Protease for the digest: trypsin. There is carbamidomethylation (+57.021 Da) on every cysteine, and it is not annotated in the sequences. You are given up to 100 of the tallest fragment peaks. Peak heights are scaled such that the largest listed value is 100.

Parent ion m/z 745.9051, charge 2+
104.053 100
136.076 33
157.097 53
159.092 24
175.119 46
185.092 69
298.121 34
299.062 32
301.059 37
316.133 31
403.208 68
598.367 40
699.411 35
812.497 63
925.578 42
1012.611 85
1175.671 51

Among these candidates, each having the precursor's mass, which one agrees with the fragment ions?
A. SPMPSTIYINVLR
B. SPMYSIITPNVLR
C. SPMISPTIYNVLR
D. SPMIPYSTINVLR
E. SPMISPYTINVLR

B
Matches (b and y ions) = 4 for A, 9 for B, 4 for C, 4 for D and 4 for E.

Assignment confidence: 99%
Annotation:
imm M	104.05
imm Y	136.08
a2	157.10
y1	175.12
b2	185.09
b3-H2O	298.12
b3	316.13
y5	598.37
y6	699.41
y7	812.50
y8	925.58
y9	1012.61
y10	1175.67